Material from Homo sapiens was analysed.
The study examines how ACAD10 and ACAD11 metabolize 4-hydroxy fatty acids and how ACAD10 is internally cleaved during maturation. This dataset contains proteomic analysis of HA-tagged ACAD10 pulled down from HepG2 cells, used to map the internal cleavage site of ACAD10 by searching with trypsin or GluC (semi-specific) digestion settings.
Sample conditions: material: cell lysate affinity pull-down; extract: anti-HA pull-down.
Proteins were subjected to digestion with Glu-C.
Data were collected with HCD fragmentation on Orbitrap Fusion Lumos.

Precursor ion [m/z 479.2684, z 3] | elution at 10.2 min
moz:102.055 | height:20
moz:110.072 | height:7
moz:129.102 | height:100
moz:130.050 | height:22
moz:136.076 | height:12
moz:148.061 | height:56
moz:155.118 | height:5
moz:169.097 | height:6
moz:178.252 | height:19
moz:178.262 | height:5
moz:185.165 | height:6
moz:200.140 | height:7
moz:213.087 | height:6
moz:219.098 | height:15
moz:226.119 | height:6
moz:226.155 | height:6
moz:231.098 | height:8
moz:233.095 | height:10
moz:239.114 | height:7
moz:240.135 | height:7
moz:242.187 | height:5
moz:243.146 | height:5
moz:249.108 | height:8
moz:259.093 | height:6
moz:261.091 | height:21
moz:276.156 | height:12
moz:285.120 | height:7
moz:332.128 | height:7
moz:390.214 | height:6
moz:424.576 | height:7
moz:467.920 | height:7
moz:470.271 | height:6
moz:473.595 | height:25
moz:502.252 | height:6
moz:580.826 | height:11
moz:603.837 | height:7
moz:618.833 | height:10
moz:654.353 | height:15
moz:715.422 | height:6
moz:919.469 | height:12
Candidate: KAAKDYNQKLKE [good, 90%]
Chemical formula: C63H106N18O20; Intensity explained: 39%; Bond coverage: 5 of 11; Source protein: DDB1- and CUL4-associated factor 13 (DCAF13, Q9NV06); Residues: 368-379; Precursor neutral mass: 1434.783 Da; Residues the ladder does not order: A3-Q8, K9-L10
Explained peaks: 102.055 is immonium E | 130.050 is y1-H2O | 136.076 is immonium Y | 148.061 is y1 | 200.140 is b2 | 276.156 is y2 | 473.595 is parent-NH3^3+ | 580.826 is b10^2+ | 618.833 is y10^2+ | 654.353 is y11^2+ | 919.469 is b8